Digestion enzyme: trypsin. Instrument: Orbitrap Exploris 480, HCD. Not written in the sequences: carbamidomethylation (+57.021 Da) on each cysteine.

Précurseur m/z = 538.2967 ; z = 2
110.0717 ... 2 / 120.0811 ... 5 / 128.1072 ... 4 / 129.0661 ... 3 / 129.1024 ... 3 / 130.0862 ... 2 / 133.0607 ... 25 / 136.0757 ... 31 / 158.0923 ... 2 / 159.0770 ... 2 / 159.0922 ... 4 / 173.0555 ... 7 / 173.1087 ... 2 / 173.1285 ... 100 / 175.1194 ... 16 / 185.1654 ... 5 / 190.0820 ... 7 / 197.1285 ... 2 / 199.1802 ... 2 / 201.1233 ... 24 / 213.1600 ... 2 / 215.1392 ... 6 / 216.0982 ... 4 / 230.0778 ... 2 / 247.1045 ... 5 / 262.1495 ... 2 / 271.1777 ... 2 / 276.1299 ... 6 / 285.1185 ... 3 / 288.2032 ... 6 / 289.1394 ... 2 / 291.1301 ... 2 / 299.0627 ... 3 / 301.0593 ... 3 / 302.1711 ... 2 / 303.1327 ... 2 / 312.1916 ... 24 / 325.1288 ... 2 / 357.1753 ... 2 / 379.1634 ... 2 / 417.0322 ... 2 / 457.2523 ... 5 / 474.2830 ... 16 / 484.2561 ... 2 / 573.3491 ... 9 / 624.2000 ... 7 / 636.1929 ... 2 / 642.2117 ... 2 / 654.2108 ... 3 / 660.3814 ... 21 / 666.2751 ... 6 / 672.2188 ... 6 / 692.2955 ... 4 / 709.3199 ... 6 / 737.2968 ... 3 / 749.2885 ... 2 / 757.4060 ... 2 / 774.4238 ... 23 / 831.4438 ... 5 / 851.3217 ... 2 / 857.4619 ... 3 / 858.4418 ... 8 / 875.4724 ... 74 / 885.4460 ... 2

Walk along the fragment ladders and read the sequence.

Precursor: m/z 538.2967; charge: 2+; neutral mass: 1074.579 Da.

We read the y series from the C-terminus, starting from water plus a proton (19.018):
y1 175.1194: +156.1016 = R
y2 288.2032: +113.0838 = L/I
y3 474.2830: +186.0798 = W
y4 573.3491: +99.0661 = V
y5 660.3814: +87.0323 = S
y6 774.4238: +114.0424 = N
y7 875.4724: +101.0486 = T
Going from the last y ion to the whole peptide (MH+): 200.11 = a gap (could be L/I + S, or T + V, in either order)

b-ion series, N-terminus onward, starting at 1.007 (a proton):
b2 201.1233: +200.1160 = a gap (could be L/I + S, or T + V, in either order)
b3 302.1711: +101.0478 = T

From these steps alone: <200.1160>TNSVWLR. Read L as L or I.

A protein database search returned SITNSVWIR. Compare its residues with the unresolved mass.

200.1160: SI, 200.116 by calculation
Total: 1074.582 Da calculated, 1074.579 Da from the precursor.

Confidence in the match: 0.99
Annotated peaks: 158.09: y1-17, 159.09: Imm-W, 173.13: a2, 175.12: y1, 197.13: int(IT-18), 201.12: b2, 215.14: int(IT), 216.10: int(TN), 271.18: y2-17, 288.20: y2, 302.17: b3, 457.25: y3-17, 474.28: y3, 573.35: y4, 660.38: y5, 757.41: y6-17, 774.42: y6, 857.46: y7-18, 858.44: y7-17, 875.47: y7